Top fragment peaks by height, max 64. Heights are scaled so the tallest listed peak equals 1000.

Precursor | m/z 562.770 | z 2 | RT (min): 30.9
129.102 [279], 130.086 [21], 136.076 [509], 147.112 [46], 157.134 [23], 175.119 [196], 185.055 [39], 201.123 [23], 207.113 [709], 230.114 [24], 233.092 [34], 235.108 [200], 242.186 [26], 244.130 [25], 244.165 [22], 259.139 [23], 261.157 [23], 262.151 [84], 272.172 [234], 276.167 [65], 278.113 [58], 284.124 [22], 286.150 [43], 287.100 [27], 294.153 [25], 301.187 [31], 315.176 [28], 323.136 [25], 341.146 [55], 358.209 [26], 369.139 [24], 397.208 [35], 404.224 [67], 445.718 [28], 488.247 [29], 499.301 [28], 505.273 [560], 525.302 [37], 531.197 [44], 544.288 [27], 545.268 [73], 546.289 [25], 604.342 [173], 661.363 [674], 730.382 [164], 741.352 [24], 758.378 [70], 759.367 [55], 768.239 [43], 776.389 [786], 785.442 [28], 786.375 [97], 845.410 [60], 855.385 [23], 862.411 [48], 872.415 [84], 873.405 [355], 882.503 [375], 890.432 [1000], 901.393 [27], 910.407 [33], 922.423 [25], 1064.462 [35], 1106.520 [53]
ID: AYDNGVTQTR (80%) / AYNDGVTQTR (20%)
Observed mass: 1123.525 Da
Ion assignments under the best match:
immonium Y 136.076
y(1) 175.119
int. VT 201.123
a(2) 207.113
int. TQ 230.114
b(2) 235.108
y(2)-NH3 259.139
y(2) 276.167
int. DNG 287.100
y(3) 404.224
y(8)++ 445.718
y(4)-NH3 488.247
y(4) 505.273
y(5) 604.342
y(6) 661.363
y(7)-NH3 758.378
y(8)-H2O 872.415
y(8)-NH3 873.405
y(8) 890.432

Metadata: The study traces how sperm conjugation evolved across arthropods and uses comparative proteomics of spermatostyles (sperm conjugate structures) from true bugs to test for molecular convergence with beetles. Spermatostyles pooled from several males were prepared in two replicate samples per species, each split into four gel slices. The proteins underwent trypsin digestion. The mass spectrometer was Orbitrap Fusion Lumos.